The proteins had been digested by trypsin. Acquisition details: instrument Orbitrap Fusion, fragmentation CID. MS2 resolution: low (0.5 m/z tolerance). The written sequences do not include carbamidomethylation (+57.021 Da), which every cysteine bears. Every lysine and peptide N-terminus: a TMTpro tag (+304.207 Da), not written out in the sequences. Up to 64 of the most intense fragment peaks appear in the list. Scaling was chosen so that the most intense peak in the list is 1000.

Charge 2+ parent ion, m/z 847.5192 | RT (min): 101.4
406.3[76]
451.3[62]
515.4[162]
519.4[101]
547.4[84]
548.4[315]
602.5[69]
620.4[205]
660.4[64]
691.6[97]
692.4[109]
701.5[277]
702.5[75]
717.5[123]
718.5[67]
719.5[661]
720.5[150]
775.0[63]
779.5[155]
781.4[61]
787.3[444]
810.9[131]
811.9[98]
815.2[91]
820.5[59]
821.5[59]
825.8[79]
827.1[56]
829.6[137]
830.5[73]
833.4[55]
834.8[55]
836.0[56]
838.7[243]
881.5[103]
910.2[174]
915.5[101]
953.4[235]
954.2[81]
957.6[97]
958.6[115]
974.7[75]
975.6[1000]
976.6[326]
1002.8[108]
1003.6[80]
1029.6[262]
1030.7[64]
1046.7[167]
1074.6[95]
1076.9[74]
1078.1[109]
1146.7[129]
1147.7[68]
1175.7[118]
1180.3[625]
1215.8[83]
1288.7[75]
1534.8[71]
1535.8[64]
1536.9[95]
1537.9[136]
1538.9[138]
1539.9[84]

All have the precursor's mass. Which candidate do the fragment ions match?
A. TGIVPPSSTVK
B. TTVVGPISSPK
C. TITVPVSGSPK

Candidate C: TITVPVSGSPK. Matched b and y ion counts: 4 for A, 6 for B and 15 for C.

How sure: 99%
Matched peaks: 451.3 y1+ +K, 548.4 y2+ +P, 692.4 y4+ +GS, 779.5 y5+ +S, 975.6 y7+ +PV, 1074.6 y8+ +V, 1175.7 y9+ +T, 1288.7 y10+ +I, 406.3 b1+ +T, 519.4 b2+ +I, 620.4 b3+ +T, 719.5 b4+ +V, 915.5 b6+ +PV, 1146.7 b9+ +SGS, 957.6 y7-H2O+, 958.6 y7-NH3+, 602.5 b3-H2O+, 701.5 b4-H2O+, 691.6 a4+, 974.7 a7+, 1215.8 a10+, 838.7 precursor-H2O++, 720.5 b4+ M+1, 976.6 y7+ M+1, 1147.7 b9+ M+1